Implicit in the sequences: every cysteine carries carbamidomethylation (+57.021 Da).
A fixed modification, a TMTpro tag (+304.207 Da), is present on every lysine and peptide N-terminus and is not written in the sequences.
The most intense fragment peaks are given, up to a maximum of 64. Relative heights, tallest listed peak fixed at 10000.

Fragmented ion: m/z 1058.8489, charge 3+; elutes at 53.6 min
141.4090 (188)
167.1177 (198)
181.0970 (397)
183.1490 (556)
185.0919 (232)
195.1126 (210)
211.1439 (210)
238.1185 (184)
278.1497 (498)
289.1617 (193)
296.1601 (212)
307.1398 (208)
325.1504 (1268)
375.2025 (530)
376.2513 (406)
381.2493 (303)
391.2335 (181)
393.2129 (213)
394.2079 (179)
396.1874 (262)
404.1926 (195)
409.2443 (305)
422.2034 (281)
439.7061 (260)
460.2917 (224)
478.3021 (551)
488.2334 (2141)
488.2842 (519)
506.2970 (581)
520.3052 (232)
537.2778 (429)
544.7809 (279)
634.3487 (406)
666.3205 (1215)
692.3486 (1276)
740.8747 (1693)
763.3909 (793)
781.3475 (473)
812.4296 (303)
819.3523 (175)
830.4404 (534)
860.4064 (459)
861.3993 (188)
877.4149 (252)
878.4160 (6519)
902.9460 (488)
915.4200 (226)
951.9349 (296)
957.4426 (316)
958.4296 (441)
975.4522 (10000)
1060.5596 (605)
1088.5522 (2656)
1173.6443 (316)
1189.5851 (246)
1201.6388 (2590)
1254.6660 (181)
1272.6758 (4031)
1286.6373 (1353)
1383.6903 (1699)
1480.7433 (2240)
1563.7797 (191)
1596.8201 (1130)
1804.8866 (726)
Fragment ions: 289.1617 [y3] | 537.2778 [y5] | 666.3205 [y6] | 781.3475 [y7] | 439.7061 [y8++] | 488.2334 [y9++] | 1189.5851 [y11] | 1286.6373 [y12] | 1383.6903 [y13] | 692.3486 [y13++] | 1480.7433 [y14] | 740.8747 [y14++] | 951.9349 [y18++] | 376.2513 [b1] | 520.3052 [b3] | 634.3487 [b4] | 763.3909 [b5] | 878.4160 [b6] | 1088.5522 [b8] | 1201.6388 [b9] | 1272.6758 [b10] | 325.1504 [y6-NH3++] | 1563.7797 [y15-H3PO4] | 1804.8866 [y18-H3PO4] | 902.9460 [y18-H3PO4++] | 860.4064 [b6-H2O] | 861.3993 [b6-NH3] | 1254.6660 [b10-H2O] | 1596.8201 [b14-H3PO4] | 1060.5596 [a8] | 1173.6443 [a9] | 167.1177 [internal PP-CO] | 183.1490 [internal PI-CO] | 185.0919 [internal PS] | 195.1126 [internal PP] | 211.1439 [internal PI] | 278.1497 [internal PPT-H2O] | 296.1601 [internal PPT] | 393.2129 [internal PPPT] | 409.2443 [internal PPTI] | 506.2970 [internal PPPTI]
Putative IDs:
- AGSNEDPILAPSGT[+79.9663]PPPTIPPDETFGGR (prob. 85%)
- AGSNEDPILAPS[+79.9663]GTPPPTIPPDETFGGR (prob. 10%)
Calculated mass: 3173.5243 Da | Precursor mass error: +0.2 ppm | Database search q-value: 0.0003 | Protein: Proline-, glutamic acid- and leucine-rich protein 1 (PELP1, Q8IZL8) | Residues: 732-759 | Observed mass: 3173.525 Da

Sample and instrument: The sample under study is from Homo sapiens. Experimental condition: run type: fraction series; extract: Fe-NTA phosphopeptide enrichment; fraction: 7. The protease here was trypsin. The spectra come from Orbitrap Ascend, and fragmentation was by HCD.